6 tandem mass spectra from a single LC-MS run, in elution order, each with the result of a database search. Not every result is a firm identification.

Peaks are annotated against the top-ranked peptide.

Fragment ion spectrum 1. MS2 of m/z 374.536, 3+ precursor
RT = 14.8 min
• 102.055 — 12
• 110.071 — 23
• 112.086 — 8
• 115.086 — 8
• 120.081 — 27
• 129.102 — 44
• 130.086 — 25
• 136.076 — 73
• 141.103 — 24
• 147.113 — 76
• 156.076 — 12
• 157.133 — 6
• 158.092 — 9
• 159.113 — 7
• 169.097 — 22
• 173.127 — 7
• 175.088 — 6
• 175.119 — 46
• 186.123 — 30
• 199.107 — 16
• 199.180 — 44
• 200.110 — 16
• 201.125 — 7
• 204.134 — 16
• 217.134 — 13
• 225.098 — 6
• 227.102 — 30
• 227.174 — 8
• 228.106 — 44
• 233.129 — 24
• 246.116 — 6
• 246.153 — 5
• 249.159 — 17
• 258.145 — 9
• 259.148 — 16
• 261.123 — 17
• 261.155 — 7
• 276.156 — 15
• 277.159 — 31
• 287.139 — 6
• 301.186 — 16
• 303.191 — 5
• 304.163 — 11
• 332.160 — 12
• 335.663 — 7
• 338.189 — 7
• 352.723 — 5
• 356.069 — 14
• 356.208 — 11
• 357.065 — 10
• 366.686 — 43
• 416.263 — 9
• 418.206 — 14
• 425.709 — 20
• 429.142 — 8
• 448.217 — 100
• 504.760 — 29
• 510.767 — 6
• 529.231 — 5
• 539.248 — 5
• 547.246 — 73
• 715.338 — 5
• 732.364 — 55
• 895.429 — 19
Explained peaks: 175.119 (y1 +R) | 304.163 (y2 +E) | 418.206 (y3 +N) | 547.246 (y4 +E) | 732.364 (y5 +K[+57.0215]) | 366.686 (y5^2) | 895.429 (y6 +Y) | 448.217 (y6^2) | 504.760 (y7^2 +I) | 227.174 (b2 +II) | 158.092 (y1-NH3) | 715.338 (y5-NH3) | 199.180 (a2) | 102.055 (immonium E) | 112.086 (immonium R-NH3) | 136.076 (immonium Y)
Match: IIYK[+57.0215]ENER 0.75; or other 0.25

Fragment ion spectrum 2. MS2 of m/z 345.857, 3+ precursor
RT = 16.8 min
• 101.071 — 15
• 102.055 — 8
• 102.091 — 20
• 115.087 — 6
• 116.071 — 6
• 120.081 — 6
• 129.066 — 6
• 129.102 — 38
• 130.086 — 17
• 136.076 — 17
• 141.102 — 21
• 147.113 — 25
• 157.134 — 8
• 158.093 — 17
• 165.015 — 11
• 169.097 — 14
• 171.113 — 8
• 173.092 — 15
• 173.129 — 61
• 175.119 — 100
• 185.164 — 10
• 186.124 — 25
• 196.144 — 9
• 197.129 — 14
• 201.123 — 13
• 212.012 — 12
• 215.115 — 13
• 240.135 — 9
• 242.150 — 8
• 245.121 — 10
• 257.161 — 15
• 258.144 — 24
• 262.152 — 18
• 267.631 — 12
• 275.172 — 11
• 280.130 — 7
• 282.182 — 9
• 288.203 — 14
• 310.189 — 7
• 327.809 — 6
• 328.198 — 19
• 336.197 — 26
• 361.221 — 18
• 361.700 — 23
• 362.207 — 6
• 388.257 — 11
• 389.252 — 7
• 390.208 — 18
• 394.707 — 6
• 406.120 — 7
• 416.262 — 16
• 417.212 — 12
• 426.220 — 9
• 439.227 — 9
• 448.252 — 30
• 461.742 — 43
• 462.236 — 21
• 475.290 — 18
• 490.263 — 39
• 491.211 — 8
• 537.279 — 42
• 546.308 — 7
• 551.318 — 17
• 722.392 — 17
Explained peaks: 175.119 (y1 +R) | 390.208 (y3 +SQ) | 537.279 (y4 +F) | 722.392 (y5 +K[+57.0215]) | 361.700 (y5^2) | 426.220 (y6^2 +E) | 461.742 (y7^2 +A) | 158.093 (y1-NH3) | 417.212 (y6-H2O^2) | 157.134 (a2) | 462.236 (int. EK[+57.0215]F) | 101.071 (immonium Q) | 102.055 (immonium E) | 120.081 (immonium F)
Match: IAEK[+57.0215]FSQR 0.90

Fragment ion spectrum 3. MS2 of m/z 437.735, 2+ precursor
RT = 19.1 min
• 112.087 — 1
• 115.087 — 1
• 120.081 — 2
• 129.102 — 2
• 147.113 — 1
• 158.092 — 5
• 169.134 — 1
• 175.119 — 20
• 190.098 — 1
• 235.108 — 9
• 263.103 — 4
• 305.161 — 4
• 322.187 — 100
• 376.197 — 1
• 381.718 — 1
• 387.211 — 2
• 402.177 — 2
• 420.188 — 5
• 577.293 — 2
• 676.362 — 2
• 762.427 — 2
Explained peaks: 577.293 (y5) | 676.362 (y6 +V) | 387.211 (y7^2 +P) | 112.087 (immonium R-NH3)
Match: TPVSDRVT 0.85; or other 0.15

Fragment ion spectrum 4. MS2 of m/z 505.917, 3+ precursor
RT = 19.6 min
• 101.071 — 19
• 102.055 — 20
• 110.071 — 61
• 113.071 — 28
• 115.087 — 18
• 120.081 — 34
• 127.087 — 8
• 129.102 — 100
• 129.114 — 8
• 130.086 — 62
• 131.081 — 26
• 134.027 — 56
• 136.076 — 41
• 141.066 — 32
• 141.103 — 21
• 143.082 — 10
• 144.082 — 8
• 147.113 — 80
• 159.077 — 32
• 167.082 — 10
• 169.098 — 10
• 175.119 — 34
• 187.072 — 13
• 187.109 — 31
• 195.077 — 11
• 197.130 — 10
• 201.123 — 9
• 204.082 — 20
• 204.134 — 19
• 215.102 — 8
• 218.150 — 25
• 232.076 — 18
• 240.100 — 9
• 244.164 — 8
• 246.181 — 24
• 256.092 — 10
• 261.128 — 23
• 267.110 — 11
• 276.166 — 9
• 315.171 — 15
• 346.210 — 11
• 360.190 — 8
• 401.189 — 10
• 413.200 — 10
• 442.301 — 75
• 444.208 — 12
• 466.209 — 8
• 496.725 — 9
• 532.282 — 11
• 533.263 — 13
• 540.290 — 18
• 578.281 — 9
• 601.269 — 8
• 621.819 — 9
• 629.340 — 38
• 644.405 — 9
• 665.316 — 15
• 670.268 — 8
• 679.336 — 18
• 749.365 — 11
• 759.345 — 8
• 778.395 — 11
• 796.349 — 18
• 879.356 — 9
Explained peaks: 147.113 (y1 +K) | 218.150 (y2 +A) | 346.210 (y3 +Q) | 532.282 (y4 +W) | 629.340 (y5 +P) | 315.171 (y5^2) | 540.290 (y8^2 +HK[+57.0215]Q) | 621.819 (y9^2 +Y) | 679.336 (y10^2 +D) | 159.077 (b2 +GT) | 759.345 (b6) | 444.208 (b7^2 +Q) | 129.102 (y1-H2O) | 130.086 (y1-NH3) | 201.123 (y2-NH3) | 141.066 (b2-H2O) | 256.092 (b3-H2O) | 131.081 (a2) | 601.269 (int. DYHK[+57.0215]) | 101.071 (immonium Q) | 110.071 (immonium H) | 136.076 (immonium Y)
Match: GTDYHK[+57.0215]QPWQAK 0.55; or GTDYH[+57.0215]KQPWQAK 0.20; or other 0.25
Positional isomers that this scan does not fully resolve.

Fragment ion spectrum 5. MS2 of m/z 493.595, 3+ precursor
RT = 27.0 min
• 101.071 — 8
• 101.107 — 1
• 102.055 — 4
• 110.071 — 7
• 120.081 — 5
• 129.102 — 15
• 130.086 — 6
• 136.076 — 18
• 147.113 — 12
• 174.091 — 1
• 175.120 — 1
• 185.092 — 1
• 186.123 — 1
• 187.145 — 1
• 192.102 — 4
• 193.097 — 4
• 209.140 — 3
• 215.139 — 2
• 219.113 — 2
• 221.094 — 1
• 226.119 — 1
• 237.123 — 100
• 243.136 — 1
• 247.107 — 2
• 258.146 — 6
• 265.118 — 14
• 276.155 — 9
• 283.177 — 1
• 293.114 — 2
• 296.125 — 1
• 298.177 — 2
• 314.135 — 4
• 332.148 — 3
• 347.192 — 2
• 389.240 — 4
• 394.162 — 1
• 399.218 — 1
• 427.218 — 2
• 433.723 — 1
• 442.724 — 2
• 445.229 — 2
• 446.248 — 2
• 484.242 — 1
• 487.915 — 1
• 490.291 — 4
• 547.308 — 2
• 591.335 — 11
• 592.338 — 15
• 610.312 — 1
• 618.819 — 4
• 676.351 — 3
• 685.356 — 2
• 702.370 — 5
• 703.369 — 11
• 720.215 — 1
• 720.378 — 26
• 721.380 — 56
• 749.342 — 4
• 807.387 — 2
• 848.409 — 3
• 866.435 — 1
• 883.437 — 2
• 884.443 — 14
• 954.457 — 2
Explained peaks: 147.113 (y1 +K) | 276.155 (y2 +E) | 347.192 (y3 +A) | 547.308 (y5 +TV) | 676.351 (y6 +E) | 807.387 (y7 +M) | 954.457 (y8 +F) | 618.819 (y10^2 +PK[+57.0215]) | 129.102 (y1-H2O) | 130.086 (y1-NH3) | 258.146 (y2-H2O) | 226.119 (b2-NH3) | 101.107 (a1) | 487.915 (parent-NH3^3) | 102.055 (immonium E) | 120.081 (immonium F)
Match: KNPK[+57.0215]FMETVAEK 0.40; or other 0.60

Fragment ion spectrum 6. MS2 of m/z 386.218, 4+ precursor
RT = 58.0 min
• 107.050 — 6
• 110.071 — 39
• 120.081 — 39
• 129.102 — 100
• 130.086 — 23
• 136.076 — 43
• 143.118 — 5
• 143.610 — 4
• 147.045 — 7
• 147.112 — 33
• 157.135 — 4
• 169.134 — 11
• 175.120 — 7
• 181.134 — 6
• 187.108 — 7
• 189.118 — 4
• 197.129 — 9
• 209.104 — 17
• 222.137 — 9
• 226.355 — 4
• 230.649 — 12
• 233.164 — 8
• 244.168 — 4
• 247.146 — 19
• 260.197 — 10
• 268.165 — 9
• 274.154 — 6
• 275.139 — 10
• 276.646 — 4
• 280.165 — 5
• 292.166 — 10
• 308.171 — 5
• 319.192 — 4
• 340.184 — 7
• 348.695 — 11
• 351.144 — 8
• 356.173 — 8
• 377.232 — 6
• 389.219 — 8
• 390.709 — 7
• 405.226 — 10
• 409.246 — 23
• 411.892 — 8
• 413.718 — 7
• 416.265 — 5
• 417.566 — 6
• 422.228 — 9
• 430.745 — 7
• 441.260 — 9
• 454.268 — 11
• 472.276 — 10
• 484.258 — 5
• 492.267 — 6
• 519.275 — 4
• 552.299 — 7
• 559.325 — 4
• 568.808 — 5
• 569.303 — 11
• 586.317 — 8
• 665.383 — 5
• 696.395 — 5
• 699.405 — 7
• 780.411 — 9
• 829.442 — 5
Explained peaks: 147.112 (y1 +K) | 260.197 (y2 +L) | 586.317 (y5 +D[-18.0106]QT) | 699.405 (y6 +I) | 492.267 (y8^2 +HF) | 417.566 (y11^3 +PVA) | 292.166 (b2 +KY) | 389.219 (b3 +P) | 559.325 (b5 +VA) | 280.165 (b5^2) | 696.395 (b6 +H) | 348.695 (b6^2) | 422.228 (b7^2 +F) | 129.102 (y1-H2O) | 130.086 (y1-NH3) | 472.276 (y4-NH3) | 569.303 (y5-NH3) | 829.442 (y7-NH3) | 519.275 (y9-NH3^2) | 568.808 (y10-NH3^2) | 274.154 (b2-H2O) | 275.139 (b2-NH3) | 340.184 (b6-NH3^2) | 413.718 (b7-NH3^2) | 169.134 (int. PV-CO) | 197.129 (int. PV) | 209.104 (int. AH) | 268.165 (int. PVA) | 308.171 (int. VAH) | 356.173 (int. AHF) | 405.226 (int. PVAH) | 110.071 (immonium H) | 120.081 (immonium F) | 136.076 (immonium Y)
Match: KYPVAHFID[-18.0106]QTLK 0.55; or KYPVAHFIDQT[-18.0106]LK 0.30
Positional isomers that this scan does not fully resolve.

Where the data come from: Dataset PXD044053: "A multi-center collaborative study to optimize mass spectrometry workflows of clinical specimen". This one is from Homo sapiens. The digestion used trypsin. Fragmented by HCD.